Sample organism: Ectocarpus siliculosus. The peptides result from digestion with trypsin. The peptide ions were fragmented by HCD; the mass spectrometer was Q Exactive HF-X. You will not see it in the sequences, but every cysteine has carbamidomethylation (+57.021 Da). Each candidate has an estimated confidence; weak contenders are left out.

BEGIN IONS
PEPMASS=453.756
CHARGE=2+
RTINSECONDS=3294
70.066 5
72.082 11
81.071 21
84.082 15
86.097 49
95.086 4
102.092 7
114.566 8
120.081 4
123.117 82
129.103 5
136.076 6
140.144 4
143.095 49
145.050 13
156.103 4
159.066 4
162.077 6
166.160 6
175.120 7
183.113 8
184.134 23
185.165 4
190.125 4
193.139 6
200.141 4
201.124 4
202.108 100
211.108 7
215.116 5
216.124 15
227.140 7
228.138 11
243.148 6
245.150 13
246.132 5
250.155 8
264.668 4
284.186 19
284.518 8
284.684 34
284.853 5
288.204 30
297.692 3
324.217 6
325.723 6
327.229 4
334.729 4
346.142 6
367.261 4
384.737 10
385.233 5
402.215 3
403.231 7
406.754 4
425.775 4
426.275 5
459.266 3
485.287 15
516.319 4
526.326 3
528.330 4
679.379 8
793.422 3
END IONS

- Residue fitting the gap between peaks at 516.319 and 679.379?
  Gap 163.060: tyrosine (Y), residue mass 163.063.

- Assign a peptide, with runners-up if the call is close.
  LNYLDIR
ID confidence: near certain, 99%

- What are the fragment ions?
  86.10 is imm L/I; 136.08 is imm Y; 175.12 is y1+; 200.14 is a2+; 211.11 is b2-NH3+; 228.14 is b2+; 288.20 is y2+; 403.23 is y3+; 516.32 is y4+; 679.38 is y5+; 793.42 is y6+